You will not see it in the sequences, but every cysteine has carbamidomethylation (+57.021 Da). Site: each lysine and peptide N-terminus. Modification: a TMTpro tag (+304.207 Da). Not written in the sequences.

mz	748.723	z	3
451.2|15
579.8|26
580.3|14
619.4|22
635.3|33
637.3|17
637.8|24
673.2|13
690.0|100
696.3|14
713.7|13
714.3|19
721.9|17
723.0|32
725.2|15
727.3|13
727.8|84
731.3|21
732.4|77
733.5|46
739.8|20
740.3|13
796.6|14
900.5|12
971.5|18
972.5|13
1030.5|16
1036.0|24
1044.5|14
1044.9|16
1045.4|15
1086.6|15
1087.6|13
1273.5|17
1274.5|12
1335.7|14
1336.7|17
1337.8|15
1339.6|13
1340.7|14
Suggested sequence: WQIPAAN[+0.9840]GASM[+15.9949]GSQHVLR
Reliability: 98%
Other candidates: none found
Mods: deamidation on N7 and oxidation on M11; Calculated monoisotopic mass: 2243.1442 Da; Matched intensity: 45%; Protein match: Peptidase M6-like domain-containing protein (KY5_8028c, A0A291QND1); Residues: 362-379; Protein's organism: Streptomyces formicae; Residues the ladder does not order: W1-Q2, P4-A5, G8-A9, S10-M11, G12-L17
Ion assignments: {"796.6": "y7", "1030.5": "y9", "579.8": "y11++", "1273.5": "y12", "637.8": "y12++", "673.2": "y13++", "619.4": "b2", "732.4": "b3", "900.5": "b5", "971.5": "b6", "1086.6": "b7", "725.2": "b11++", "1036.0": "b17++", "635.3": "y5-NH3", "733.5": "b3 13C", "972.5": "b6 13C", "1087.6": "b7 13C", "1274.5": "y12 13C"}

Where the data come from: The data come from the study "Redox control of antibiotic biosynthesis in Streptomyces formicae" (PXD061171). The analysed material came from Streptomyces formicae. Enzyme: trypsin. Mass spectrometer Orbitrap Eclipse, fragmentation CID. Fragments were measured at unit resolution, so match them within 0.5 m/z.